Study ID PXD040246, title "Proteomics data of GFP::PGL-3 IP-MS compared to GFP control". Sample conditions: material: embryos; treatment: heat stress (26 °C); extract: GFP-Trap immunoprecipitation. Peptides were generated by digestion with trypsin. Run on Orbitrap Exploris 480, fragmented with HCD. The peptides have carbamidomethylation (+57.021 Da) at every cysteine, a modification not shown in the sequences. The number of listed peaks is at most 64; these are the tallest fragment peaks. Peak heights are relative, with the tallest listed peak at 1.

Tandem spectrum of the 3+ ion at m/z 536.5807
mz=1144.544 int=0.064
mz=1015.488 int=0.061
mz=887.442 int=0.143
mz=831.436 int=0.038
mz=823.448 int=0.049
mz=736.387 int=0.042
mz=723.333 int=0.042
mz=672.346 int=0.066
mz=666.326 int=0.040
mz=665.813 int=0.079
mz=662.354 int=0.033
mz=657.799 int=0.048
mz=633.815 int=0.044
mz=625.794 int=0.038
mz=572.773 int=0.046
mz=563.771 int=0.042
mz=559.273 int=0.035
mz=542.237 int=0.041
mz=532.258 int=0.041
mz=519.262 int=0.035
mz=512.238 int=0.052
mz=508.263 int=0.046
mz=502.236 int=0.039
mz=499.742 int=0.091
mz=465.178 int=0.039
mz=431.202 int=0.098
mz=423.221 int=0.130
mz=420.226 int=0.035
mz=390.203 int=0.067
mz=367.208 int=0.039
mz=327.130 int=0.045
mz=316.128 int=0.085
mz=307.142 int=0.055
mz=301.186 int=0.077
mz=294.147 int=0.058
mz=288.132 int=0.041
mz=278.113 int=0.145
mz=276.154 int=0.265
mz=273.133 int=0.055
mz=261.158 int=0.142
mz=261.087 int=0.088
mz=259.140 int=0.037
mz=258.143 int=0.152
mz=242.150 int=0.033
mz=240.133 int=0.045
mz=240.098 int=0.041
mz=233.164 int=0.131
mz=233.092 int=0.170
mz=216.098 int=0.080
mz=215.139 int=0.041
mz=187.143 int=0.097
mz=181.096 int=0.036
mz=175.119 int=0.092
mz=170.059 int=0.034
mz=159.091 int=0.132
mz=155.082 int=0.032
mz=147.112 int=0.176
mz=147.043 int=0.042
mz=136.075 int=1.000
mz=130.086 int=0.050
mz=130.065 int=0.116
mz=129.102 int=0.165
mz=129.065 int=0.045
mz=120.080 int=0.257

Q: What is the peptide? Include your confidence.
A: YNWEQSQLQHM(+15.99)K [99%]

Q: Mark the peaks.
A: 129.102 = y1-H2O+ | 130.086 = y1-NH3+ | 136.075 = imm. Y | 147.112 = y1+ | 159.091 = imm. W | 216.098 = int QS | 242.150 = int QL | 261.087 = b2-NH3+ | 278.113 = b2+ | 288.132 = int WE-CO | 294.147 = y2+ | 316.128 = int WE | 367.208 = y3-CH4SO+ | 431.202 = y3+ | 499.742 = y8-NH3++ | 542.237 = y4-NH3+ | 559.273 = y4+ | 563.771 = y9-H2O++ | 572.773 = y9++ | 633.815 = y10-CH4SO++ | 657.799 = b10++ | 665.813 = y10++ | 672.346 = y5+ | 887.442 = y7+ | 1015.488 = y8+ | 1144.544 = y9+

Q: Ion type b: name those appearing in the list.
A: b2 and b10.

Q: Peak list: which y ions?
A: y1, y2, y3, y4, y5, y7, y8, y9 and y10.